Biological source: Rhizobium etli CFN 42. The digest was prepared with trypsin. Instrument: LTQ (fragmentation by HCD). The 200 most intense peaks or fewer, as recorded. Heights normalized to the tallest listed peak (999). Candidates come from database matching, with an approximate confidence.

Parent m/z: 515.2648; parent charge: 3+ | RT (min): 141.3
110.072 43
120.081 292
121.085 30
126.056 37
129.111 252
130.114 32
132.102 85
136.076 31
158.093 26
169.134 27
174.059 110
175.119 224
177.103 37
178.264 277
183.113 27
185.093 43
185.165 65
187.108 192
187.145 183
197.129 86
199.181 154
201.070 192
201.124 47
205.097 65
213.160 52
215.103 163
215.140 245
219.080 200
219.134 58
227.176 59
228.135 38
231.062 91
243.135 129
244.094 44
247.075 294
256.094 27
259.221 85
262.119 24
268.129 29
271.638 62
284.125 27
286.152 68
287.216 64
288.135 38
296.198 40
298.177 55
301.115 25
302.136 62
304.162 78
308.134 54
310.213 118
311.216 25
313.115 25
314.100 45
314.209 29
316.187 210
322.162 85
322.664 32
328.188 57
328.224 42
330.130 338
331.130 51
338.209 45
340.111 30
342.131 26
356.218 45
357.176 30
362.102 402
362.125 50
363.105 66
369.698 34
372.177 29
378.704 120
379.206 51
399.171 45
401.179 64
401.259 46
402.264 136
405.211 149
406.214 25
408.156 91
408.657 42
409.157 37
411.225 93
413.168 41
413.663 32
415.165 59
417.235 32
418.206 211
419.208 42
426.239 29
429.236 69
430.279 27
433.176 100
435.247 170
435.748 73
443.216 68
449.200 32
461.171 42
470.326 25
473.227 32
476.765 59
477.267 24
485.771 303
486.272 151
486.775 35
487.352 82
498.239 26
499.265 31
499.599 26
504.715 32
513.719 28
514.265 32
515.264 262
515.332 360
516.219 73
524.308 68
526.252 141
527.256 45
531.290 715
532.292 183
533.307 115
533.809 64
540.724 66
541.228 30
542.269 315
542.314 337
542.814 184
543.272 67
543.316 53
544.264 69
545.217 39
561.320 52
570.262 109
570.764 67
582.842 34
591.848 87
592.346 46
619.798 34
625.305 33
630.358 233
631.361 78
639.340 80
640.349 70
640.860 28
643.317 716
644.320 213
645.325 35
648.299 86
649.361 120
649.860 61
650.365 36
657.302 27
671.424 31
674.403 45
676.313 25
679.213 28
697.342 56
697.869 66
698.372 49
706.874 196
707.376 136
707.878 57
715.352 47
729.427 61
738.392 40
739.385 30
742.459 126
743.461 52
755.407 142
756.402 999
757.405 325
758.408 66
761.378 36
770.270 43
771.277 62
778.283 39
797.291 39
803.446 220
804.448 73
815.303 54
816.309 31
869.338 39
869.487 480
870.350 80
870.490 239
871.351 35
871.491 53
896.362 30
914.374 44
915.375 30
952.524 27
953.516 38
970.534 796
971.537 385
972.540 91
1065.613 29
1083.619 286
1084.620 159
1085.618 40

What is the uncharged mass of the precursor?
M = (m/z − 1.00728) × 3 = 1542.773 Da.

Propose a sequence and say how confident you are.
1. MDDVLTILTHTER (prob. 99%)

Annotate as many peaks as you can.
y1 175.119
y2 304.162
y3 405.211
y4 542.269
y4^2 271.638
y5 643.317
y5^2 322.162
y6 756.402
y6^2 378.704
y7 869.487
y7^2 435.247
y8 970.534
y8^2 485.771
y9 1083.619
y9^2 542.314
y10^2 591.848
y11^2 649.361
y12^2 706.874
b2 247.075
b3 362.102
b4 461.171
y1-NH3 158.093
y2-H2O 286.152
y5-H2O 625.305
y6-H2O 738.392
y6-H2O^2 369.698
y7-H2O^2 426.239
y8-H2O 952.524
y8-NH3 953.516
y8-H2O^2 476.765
y9-H2O 1065.613
y9-H2O^2 533.307
y10-H2O^2 582.842
y12-H2O^2 697.869
a2 219.080
a4 433.176
p^3 515.264
int(VL-CO) 185.165
int(DV-CO) 187.108
int(LT-CO) 187.145
int(LT-H2O) 197.129
int(IL-CO) 199.181
int(VL) 213.160
int(DV) 215.103
int(LT) 215.140
int(IL) 227.176
int(DD) 231.062
int(VLT-H2O) 296.198
int(LTI-H2O) 310.213
int(VLT) 314.209
int(DVL) 328.188
int(LTI) 328.224
int(DDV) 330.130
int(DVLT) 429.236
int(DDVL) 443.216
Imm-H 110.072
int(LTI-H2O)+i 311.216
y5^2+i 322.664
b3+i 363.105
y6^2+i 379.206
y3+i 406.214
y7^2+i 435.748
y8-H2O^2+i 477.267
y8^2+i 486.272
y8^2+2i 486.775
y9-H2O^2+i 533.809
y9^2+i 542.814
y4+i 543.272
y9^2+2i 543.316
y10^2+i 592.346
y5+i 644.320
y5+2i 645.325
y11^2+i 649.860
y11^2+2i 650.365
y12-H2O^2+i 698.372
y12^2+i 707.376
y12^2+2i 707.878
y6+i 757.405
y6+2i 758.408
y7+i 870.490
y7+2i 871.491
y8+i 971.537
y8+2i 972.540
y9+i 1084.620
y9+2i 1085.618
Apparently also in the isolation window: ELLEETPSL [z=2] - y1 132.102, y2 219.134, b2 243.135, y3 316.187, b3 356.218, y4 417.235, b6 715.352